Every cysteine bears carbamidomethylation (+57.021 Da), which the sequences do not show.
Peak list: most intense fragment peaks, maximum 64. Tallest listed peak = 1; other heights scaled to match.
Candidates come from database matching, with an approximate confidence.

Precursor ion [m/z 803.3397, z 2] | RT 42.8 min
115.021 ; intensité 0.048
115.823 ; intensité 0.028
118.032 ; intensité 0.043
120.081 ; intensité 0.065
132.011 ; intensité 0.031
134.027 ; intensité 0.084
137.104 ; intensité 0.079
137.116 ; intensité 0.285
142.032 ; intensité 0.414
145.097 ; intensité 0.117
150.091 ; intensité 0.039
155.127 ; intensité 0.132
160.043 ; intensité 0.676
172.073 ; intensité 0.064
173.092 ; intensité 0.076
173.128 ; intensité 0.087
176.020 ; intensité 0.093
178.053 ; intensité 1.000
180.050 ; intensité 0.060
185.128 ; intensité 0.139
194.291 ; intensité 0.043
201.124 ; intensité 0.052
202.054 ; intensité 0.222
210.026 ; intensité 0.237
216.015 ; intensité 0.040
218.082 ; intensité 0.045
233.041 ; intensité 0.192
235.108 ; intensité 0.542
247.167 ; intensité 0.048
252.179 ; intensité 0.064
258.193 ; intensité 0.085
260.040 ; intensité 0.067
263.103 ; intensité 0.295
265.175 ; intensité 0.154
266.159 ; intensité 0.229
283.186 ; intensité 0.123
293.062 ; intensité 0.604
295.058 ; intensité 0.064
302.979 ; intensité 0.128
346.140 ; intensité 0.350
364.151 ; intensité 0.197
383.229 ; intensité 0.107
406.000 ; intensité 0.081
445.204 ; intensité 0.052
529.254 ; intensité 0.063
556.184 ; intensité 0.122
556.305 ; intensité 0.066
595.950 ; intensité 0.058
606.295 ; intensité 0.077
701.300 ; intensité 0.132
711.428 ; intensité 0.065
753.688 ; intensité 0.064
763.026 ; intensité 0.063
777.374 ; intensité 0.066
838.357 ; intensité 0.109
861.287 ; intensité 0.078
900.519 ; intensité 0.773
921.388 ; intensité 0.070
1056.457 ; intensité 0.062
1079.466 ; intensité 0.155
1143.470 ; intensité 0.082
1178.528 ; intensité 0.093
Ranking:
1) DFTVSAM[+15.9949]HGDMDQK[+8.0142] - confident, 99%
PTMs: oxidation on M7 and a heavy SILAC label on K14
Calculated mass: 1604.6690 Da
Error: -2.6 ppm
Intensity explained: 30%
Bonds covered: 8 of 13
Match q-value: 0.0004
Protein: Eukaryotic initiation factor 4A-I (EIF4A1, P60842)
Observed mass: 1604.665 Da
Fragment annotation: 155.127 = y1, 283.186 = y2, 529.254 = y4, 701.300 = y6, 838.357 = y7, 1143.470 = y10, 263.103 = b2, 364.151 = b3, 137.116 = y1-H2O, 265.175 = y2-H2O, 266.159 = y2-NH3, 1079.466 = y10-CH4SO, 346.140 = b3-H2O, 445.204 = b4-H2O, 235.108 = a2, 120.081 = F immonium

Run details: Species sampled: Homo sapiens. Proteins were cut into peptides with trypsin. The instrument was Q Exactive.